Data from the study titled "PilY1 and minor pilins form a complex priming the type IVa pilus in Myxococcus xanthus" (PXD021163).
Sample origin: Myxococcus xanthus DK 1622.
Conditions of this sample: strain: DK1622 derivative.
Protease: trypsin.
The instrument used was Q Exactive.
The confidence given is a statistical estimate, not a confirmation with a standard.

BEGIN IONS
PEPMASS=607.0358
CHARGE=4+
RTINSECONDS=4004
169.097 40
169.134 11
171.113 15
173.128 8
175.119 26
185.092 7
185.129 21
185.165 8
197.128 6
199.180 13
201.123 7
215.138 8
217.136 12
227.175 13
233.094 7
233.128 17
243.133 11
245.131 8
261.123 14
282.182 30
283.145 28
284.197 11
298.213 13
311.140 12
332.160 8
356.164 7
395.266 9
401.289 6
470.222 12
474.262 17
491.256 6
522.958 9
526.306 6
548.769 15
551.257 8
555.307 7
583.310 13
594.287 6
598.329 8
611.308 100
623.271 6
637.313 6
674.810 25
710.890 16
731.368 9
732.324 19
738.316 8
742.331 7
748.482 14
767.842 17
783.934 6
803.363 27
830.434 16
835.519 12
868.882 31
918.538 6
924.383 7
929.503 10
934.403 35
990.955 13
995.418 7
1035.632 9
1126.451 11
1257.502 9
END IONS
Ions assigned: internal-PA at 169.097, y1 at 175.119, internal-AL at 185.129, internal-LL-28 at 199.180, internal-LM-28 at 217.136, internal-LL at 227.175, a2 at 233.128, internal-LM at 245.131, b2 at 261.123, internal-PAL at 282.182, internal-ALL at 298.213, b3 at 332.160, internal-PALL at 395.266, y8^2 at 491.256, internal-PALLM at 526.306, y9^2 at 548.769, y5-17 at 594.287, y5 at 611.308, y16^3 at 623.271, y11^2 at 674.810, y12^2 at 732.324, y13^2 at 767.842, y14^2 at 803.363, y15^2 at 868.882, y16^2 at 934.403
Candidates:
- YPALLMMAADHDDRVDPMHAR (confidence 0.99)
Chemical formula: C103H161N31O31S3 | Calculated mass: 2424.1137 Da | Mass error: +0.2 ppm | Share of listed intensity explained: 57% | Taxon: Myxococcus xanthus | Measured neutral mass: 2424.114 Da | Residues whose order the peaks leave open: Y1-P2, H11-D12, R14-D16, P17-A20